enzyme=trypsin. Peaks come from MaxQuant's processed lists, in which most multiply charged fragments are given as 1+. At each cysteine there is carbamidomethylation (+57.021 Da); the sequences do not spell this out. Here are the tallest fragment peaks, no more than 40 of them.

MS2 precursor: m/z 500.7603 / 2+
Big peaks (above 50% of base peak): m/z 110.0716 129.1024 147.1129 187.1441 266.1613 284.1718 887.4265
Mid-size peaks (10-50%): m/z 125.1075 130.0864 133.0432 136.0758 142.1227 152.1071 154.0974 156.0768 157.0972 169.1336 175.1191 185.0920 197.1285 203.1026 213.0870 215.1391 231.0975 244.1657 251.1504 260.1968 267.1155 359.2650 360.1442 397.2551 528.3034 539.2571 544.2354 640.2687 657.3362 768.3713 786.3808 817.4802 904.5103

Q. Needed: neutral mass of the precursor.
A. 999.506 Da = 2 × (m/z − 1.00728).

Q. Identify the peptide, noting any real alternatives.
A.
- LTEEMLHK (99%)

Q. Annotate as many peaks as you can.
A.
- 147.1129: y1
- 284.1718: y2
- 397.2551: y3
- 657.3362: y5
- 786.3808: y6
- 887.4265: y7
- 215.1391: b2
- 129.1024: y1-H2O
- 130.0864: y1-NH3
- 266.1613: y2-H2O
- 768.3713: y6-H2O
- 197.1285: b2-H2O
- 187.1441: a2
- 203.1026: TE-CO internal
- 213.0870: TE-H2O internal
- 231.0975: TE internal
- 251.1504: LH internal
- 110.0716: immonium H